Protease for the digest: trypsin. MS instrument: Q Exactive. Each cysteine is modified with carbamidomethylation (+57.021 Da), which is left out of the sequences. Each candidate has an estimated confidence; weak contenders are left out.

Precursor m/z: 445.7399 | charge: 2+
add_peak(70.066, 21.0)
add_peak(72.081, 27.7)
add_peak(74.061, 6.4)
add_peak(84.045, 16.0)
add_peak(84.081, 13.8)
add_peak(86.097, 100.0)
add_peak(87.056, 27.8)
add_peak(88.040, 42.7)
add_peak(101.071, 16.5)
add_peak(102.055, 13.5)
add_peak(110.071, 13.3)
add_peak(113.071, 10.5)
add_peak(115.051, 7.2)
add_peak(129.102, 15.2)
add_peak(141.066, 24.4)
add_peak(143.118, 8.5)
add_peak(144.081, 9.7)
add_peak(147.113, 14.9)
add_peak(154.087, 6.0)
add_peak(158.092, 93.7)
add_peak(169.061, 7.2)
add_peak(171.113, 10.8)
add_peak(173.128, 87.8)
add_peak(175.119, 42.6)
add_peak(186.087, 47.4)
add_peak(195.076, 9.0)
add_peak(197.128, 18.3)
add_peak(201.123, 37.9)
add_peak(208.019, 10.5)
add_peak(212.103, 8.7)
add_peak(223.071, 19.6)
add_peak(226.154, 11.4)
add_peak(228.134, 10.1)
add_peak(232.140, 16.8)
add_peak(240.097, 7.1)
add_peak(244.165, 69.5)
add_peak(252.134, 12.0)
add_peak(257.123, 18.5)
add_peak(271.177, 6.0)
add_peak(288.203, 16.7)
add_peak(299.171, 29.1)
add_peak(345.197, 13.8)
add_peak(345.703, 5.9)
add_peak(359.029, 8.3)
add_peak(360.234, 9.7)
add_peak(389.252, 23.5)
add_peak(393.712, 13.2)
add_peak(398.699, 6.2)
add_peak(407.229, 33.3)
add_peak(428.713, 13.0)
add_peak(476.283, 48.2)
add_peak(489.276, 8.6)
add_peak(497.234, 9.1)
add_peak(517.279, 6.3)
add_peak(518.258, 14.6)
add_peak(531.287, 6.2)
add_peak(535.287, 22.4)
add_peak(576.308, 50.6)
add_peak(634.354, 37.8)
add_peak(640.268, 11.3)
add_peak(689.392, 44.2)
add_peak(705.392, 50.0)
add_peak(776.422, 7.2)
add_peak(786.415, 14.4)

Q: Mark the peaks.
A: 70.066 = imm(P), 72.081 = imm(V), 84.045 = imm(Q-NH3), 84.081 = imm(K-NH3), 87.056 = a1, 101.071 = imm(Q), 129.102 = y1-H2O, 147.113 = y1, 158.092 = a2, 169.061 = b2-NH3, 186.087 = b2, 226.154 = y2-H2O, 240.097 = b3-NH3, 244.165 = y2, 257.123 = b3, 299.171 = internal AVQ, 407.229 = y3, 517.279 = y4-H2O, 518.258 = y4-NH3, 535.287 = y4, 634.354 = y5, 705.392 = y6, 776.422 = y7

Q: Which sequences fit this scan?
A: NAAVQYPK
Certainty: almost certain, 99%
Other candidates: none

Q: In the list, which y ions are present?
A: y1, y2, y3, y4, y5, y6 and y7.